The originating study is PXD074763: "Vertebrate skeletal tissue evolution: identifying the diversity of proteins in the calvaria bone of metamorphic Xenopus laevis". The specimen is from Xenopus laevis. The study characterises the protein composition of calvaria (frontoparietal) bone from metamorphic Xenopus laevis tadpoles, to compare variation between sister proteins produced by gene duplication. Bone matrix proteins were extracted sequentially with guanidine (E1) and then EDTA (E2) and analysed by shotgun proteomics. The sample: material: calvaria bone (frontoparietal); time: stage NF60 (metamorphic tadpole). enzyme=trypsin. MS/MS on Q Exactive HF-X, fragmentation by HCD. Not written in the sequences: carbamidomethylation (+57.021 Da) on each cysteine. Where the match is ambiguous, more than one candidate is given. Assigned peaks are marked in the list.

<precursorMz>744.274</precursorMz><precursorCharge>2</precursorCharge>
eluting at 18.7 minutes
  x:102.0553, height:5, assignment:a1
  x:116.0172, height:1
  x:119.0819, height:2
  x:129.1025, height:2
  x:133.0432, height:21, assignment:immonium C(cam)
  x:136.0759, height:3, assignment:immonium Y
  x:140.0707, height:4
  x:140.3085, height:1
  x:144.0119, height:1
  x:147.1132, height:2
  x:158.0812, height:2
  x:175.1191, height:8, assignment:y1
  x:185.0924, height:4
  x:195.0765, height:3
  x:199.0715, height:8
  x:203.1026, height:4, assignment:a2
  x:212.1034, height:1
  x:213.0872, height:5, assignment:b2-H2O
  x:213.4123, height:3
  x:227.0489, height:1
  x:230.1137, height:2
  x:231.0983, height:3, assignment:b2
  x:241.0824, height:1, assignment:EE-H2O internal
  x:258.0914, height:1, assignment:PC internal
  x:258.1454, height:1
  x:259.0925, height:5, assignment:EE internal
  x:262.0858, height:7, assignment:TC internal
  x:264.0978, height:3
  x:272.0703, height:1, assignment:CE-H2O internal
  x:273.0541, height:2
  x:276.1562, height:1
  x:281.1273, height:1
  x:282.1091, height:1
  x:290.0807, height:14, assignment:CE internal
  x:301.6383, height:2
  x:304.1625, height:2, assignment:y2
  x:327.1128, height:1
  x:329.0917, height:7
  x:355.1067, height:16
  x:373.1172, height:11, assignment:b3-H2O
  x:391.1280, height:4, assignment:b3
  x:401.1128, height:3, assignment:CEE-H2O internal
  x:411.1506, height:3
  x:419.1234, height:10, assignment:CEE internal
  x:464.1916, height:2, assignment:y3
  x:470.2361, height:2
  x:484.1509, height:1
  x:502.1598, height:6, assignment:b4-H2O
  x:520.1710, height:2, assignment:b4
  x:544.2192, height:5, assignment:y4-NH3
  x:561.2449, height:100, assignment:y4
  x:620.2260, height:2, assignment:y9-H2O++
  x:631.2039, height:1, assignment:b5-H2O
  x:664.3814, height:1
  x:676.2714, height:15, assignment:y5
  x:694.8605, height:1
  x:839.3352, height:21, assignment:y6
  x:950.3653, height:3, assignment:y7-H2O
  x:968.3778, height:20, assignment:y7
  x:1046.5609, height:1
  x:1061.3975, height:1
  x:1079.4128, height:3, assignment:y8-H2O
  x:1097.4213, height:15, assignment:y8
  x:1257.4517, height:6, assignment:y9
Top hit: ETCEEYDPCER
Reliability: 0.99
Mods: only the fixed ones
Chemical formula: C58H86N16O26S2
Explained intensity: 79%
Bond coverage: 9 of 10
From protein: Matrix Gla protein (mgp.S, A0A974D2Q9)
Species: Xenopus laevis
Precursor neutral mass: 1486.533 Da